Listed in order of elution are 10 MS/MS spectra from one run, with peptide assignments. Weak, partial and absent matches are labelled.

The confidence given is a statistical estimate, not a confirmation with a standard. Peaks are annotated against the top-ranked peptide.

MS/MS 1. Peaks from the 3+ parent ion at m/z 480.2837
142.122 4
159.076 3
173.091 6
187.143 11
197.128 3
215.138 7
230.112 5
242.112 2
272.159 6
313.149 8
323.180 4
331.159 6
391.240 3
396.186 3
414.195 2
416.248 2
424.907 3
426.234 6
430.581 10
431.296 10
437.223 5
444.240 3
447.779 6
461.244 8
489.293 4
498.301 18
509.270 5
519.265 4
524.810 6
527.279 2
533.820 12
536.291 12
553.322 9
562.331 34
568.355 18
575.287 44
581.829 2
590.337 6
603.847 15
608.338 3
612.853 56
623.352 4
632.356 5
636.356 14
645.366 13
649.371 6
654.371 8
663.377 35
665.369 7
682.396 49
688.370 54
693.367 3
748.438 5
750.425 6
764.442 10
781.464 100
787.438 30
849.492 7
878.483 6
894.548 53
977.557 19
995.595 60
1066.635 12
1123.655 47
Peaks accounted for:
- int TG, 159.076
- int AT, 173.091
- a(2), 187.143
- b(2)-H2O, 197.128
- b(2), 215.138
- int TGA, 230.112
- int HK[Carbamidomethyl], 323.180
- int TTGA, 331.159
- y(6)(2+), 391.240
- a(5), 416.248
- b(5)-H2O, 426.234
- y(3), 431.296
- int NHK[Carbamidomethyl], 437.223
- b(5), 444.240
- y(7)(2+), 447.779
- y(8)-H2O(2+), 489.293
- y(8)(2+), 498.301
- y(9)-H2O(2+), 524.810
- b(6)-H2O, 527.279
- y(9)(2+), 533.820
- int VNHK[Carbamidomethyl], 536.291
- y(10)-H2O(2+), 553.322
- y(10)(2+), 562.331
- y(4), 568.355
- y(11)-H2O(2+), 603.847
- y(11)(2+), 612.853
- y(12)-H2O(2+), 654.371
- y(12)(2+), 663.377
- y(5)-NH3, 665.369
- y(5), 682.396
- y(6)-NH3, 764.442
- y(6), 781.464
- y(7), 894.548
- y(8), 995.595
- y(9), 1066.635
- y(10), 1123.655
Hits: {"ITTGATIVNHK[Carbamidomethyl]VK": "more likely than not", "ITTGATIVNHKVK[Carbamidomethyl]": "less likely"}

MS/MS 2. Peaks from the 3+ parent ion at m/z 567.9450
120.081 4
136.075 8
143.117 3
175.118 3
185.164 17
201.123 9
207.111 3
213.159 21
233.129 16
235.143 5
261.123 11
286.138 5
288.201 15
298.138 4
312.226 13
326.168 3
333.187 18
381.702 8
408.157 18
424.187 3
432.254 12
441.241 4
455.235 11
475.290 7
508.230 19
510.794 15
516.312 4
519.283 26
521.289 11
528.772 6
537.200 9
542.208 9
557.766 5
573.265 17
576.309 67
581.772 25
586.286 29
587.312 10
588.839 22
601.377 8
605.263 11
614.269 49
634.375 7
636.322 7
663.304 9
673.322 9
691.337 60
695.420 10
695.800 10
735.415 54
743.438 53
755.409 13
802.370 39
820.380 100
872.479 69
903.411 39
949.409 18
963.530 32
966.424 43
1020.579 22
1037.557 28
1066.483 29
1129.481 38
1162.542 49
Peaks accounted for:
- imm. Y, 136.075
- y(1), 175.118
- a(2), 185.164
- b(2), 213.159
- int YP-CO, 233.129
- int YP, 261.123
- b(3), 312.226
- y(3), 333.187
- int PYM[Oxidation], 408.157
- int YPY, 424.187
- y(4), 432.254
- b(4), 475.290
- y(5), 519.283
- int PYM[Oxidation]E, 537.200
- y(6), 576.309
- y(11)-H2O(2+), 605.263
- y(11)(2+), 614.269
- y(7)-H2O, 673.322
- y(7), 691.337
- y(12)(2+), 695.800
- b(6), 735.415
- y(8)-H2O, 802.370
- y(8), 820.380
- y(9)-CH4SO, 903.411
- y(9)-H2O, 949.409
- y(10)-CH4SO, 1066.483
Hits: {"VLVYPYM[Oxidation]EN[Deamidated]GSVASR": "almost certain"}
Precursor error: +3.1 ppm

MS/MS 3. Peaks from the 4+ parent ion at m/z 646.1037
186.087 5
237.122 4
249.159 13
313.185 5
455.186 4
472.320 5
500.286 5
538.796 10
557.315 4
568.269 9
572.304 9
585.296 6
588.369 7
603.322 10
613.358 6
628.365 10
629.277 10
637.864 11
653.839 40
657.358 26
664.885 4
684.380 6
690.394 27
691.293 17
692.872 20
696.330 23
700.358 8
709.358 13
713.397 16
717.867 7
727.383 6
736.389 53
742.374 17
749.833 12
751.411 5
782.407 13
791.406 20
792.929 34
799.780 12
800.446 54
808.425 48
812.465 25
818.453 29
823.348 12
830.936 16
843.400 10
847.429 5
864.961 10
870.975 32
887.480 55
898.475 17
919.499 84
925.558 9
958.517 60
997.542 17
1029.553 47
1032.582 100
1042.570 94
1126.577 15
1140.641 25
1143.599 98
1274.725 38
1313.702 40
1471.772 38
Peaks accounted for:
- b(2), 186.087
- int PSK, 313.185
- int PFVGV, 500.286
- y(11)(2+), 572.304
- y(5), 588.369
- y(13)(2+), 657.358
- y(14)(2+), 692.872
- y(15)-H2O(2+), 727.383
- y(15)(2+), 736.389
- y(16)(2+), 792.929
- y(7), 800.446
- y(18)(2+), 870.975
- y(8), 887.480
- b(9), 898.475
- y(9), 958.517
- b(10), 997.542
- y(10), 1029.553
- y(21)(2+), 1042.570
- y(11)-NH3, 1126.577
- y(11), 1143.599
- y(13), 1313.702
- y(15), 1471.772
Hits: {"GQPSKPFVGVLSAGINAASPN[Deamidated]KELAK": "highly likely"}
Precursor error: -2.1 ppm
Organism: Escherichia coli

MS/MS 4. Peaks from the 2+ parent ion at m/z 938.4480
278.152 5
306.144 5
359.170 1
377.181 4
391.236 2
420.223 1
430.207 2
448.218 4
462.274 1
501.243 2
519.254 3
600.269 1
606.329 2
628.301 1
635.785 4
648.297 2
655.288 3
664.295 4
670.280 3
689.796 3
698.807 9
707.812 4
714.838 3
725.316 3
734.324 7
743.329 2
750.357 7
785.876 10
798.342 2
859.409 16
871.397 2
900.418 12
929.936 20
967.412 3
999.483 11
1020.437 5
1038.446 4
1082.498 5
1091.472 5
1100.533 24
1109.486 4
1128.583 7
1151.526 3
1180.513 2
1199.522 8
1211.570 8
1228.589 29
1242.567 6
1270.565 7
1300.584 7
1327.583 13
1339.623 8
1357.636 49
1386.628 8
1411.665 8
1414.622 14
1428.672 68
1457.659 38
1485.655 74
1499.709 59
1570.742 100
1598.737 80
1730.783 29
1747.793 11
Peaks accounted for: none made
Hits: no reliable match

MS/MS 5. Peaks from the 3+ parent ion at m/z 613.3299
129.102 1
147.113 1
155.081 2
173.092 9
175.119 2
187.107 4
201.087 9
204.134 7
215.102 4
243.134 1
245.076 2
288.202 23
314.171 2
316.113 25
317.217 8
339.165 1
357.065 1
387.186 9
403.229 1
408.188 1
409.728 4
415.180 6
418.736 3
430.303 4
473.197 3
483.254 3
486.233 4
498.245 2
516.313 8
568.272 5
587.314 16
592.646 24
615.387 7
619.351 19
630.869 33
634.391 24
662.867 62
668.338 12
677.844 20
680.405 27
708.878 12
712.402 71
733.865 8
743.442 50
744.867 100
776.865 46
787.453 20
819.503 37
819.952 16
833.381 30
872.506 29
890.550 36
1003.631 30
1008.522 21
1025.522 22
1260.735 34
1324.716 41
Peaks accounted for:
- y(1)-H2O, 129.102
- y(1), 147.113
- a(2), 173.092
- y(2)-NH3, 187.107
- b(2), 201.087
- y(2), 204.134
- int DVV, 314.171
- b(3), 316.113
- y(3), 317.217
- a(4), 387.186
- b(4), 415.180
- y(4), 430.303
- y(11)(2+), 619.351
- y(12)-CH4SO(2+), 630.869
- y(6), 634.391
- y(12)(2+), 662.867
- y(13)-CH4SO(2+), 680.405
- y(13)(2+), 712.402
- y(7), 819.503
- y(8), 890.550
- y(9), 1003.631
- y(12)-CH4SO, 1260.735
- y(12), 1324.716
Hits: {"AEDVVSSM[Oxidation]LAK[Carbamidomethyl]GFILGK": "more likely than not"}

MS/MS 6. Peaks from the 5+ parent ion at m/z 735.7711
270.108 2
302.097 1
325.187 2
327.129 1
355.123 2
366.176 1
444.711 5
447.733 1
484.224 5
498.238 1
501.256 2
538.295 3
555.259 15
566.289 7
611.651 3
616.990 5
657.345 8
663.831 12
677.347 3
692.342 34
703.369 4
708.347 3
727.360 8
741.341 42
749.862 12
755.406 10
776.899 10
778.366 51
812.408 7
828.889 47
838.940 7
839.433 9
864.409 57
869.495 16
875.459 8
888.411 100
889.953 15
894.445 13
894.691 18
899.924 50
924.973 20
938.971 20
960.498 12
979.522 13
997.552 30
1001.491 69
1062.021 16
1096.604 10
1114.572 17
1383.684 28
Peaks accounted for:
- int DGP, 270.108
- int PQV, 325.187
- int GDGP, 327.129
- int VEH, 366.176
- y(6)(2+), 444.711
- y(3), 484.224
- y(7)(2+), 501.256
- a(5), 538.295
- y(4), 555.259
- b(5), 566.289
- y(10)(2+), 663.831
- y(11)(2+), 692.342
- b(12)(2+), 703.369
- y(19)(3+), 708.347
- y(5), 741.341
- y(12)(2+), 749.862
- b(13)(2+), 776.899
- b(7), 778.366
- y(14)(2+), 828.889
- y(15)(2+), 864.409
- y(6), 888.411
- y(16)(2+), 899.924
- y(7), 1001.491
- y(19)(2+), 1062.021
- y(8), 1114.572
- y(11), 1383.684
Hits: {"VTVEHPDKLEEKFPQVAATGDGPDIIFWAH[Carbamidomethyl]DR": "about even", "VTVEHPDKLEEKFPQVAATGDGPDIIFWAHD[Carbamidomethyl]R": "less likely"}

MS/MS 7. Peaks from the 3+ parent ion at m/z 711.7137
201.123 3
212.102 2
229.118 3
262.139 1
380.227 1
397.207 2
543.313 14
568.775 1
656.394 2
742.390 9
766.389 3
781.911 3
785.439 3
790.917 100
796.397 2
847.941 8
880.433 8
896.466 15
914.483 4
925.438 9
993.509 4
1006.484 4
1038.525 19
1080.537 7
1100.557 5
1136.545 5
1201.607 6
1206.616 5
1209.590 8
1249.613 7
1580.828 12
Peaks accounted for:
- a(2), 201.123
- int PN, 212.102
- b(2), 229.118
- y(2), 262.139
- int PPK[Carbamidomethyl], 380.227
- int PALD, 397.207
- y(5), 543.313
- y(6), 656.394
- y(12)(2+), 742.390
- y(13)-H2O(2+), 781.911
- y(7), 785.439
- y(13)(2+), 790.917
- int PPK[Carbamidomethyl]TWE, 796.397
- y(14)(2+), 847.941
- y(15)(2+), 896.466
- y(8), 914.483
- y(9), 1100.557
- y(10), 1201.607
- y(13), 1580.828
Hits: {"DLLPNPPK[Carbamidomethyl]TWEEIPALDK": "more likely than not"}

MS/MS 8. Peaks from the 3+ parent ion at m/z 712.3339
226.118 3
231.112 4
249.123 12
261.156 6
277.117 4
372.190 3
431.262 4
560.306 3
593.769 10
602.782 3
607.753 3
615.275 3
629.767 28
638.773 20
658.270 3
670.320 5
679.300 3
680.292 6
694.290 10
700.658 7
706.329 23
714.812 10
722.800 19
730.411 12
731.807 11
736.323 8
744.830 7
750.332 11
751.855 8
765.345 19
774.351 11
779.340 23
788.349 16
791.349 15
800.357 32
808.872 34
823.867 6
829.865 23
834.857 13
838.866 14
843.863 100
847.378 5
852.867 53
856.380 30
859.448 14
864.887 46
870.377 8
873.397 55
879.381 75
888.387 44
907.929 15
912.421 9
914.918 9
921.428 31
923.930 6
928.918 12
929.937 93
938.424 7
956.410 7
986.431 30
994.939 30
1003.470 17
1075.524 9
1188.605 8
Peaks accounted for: none made
Hits: no confident match

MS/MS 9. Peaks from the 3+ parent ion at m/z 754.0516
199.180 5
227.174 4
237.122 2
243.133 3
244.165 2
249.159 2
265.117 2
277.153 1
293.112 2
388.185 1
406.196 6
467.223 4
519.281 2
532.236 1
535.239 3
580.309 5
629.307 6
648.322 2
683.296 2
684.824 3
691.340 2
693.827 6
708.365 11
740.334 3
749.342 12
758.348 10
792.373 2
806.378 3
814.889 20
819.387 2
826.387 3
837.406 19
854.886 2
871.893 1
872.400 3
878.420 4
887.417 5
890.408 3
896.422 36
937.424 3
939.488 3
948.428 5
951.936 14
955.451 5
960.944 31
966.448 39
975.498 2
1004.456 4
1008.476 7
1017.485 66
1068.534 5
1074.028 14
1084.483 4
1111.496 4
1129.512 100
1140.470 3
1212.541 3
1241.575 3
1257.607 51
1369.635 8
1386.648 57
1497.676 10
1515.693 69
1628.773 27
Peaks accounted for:
- a(2), 199.180
- b(2), 227.174
- int LE, 243.133
- int YL-CO, 249.159
- int EY-CO, 265.117
- int YL, 277.153
- int EY, 293.112
- int LEY-H2O, 388.185
- int LEY, 406.196
- y(3), 467.223
- int LLEY, 519.281
- int EYLE, 535.239
- y(4), 580.309
- y(9)(2+), 629.307
- y(10)-H2O(2+), 684.824
- y(5)-NH3, 691.340
- y(10)(2+), 693.827
- y(5), 708.365
- y(11)-H2O(2+), 749.342
- y(11)(2+), 758.348
- y(12)-NH3(2+), 806.378
- y(12)(2+), 814.889
- y(6), 837.406
- y(13)-H2O(2+), 887.417
- y(13)(2+), 896.422
- y(14)-H2O(2+), 951.936
- y(14)(2+), 960.944
- y(7), 966.448
- y(15)-H2O(2+), 1008.476
- y(15)(2+), 1017.485
- y(16)(2+), 1074.028
- y(8)-H2O, 1111.496
- y(8), 1129.512
- y(9), 1257.607
- y(10), 1386.648
- y(11)-H2O, 1497.676
- y(11), 1515.693
- y(12), 1628.773
Hits: {"LLLEYLEEKYEEQLYER": "more likely than not"}

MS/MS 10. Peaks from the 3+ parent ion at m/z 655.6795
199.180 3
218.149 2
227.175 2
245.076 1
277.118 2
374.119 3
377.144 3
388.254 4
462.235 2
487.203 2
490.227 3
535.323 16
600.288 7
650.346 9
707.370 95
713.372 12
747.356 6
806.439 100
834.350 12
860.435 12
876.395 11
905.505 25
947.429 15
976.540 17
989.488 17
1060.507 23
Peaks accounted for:
- a(2), 199.180
- y(2), 218.149
- b(2), 227.175
- int DE, 245.076
- int EF, 277.118
- int DEE, 374.119
- int GDFG, 377.144
- y(4), 388.254
- int LDEE, 487.203
- y(5), 535.323
- y(6), 650.346
- y(7), 707.370
- b(6), 713.372
- y(14)-NH3(2+), 747.356
- y(8), 806.439
- b(7), 860.435
- y(9), 905.505
- y(10), 976.540
- b(8), 989.488
- b(9), 1060.507
Hits: {"ILLDEEFEAVVGDFGLAK": "almost certain"}
Precursor error: +1.2 ppm

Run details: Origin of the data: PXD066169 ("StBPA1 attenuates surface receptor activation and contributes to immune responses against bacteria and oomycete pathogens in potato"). Sample species: Solanum tuberosum. The study examines how the potato immune regulator StBPA1 controls pattern-recognition receptor signalling and resistance to bacterial wilt and late blight. This run is an in vitro kinase assay in which recombinant GST-StBPA was incubated with the MBP-StBAK1 kinase domain, and phosphorylation sites on StBPA were mapped by LC-MS/MS. GST-StBPA incubated with MBP-StBAK1 kinase domain (30°C, 40 min); FASP digestion with DTT/IAM and trypsin; nanoAcquity nanoLC on a C18 column with a 65 min gradient; Q Exactive, data-dependent top-10 MS/MS. Conditions of this sample: material: recombinant protein (GST-StBPA) in vitro kinase reaction; treatment: MBP-StBAK1 kinase domain. The digest was prepared with trypsin. For these measurements the instrument was Q Exactive.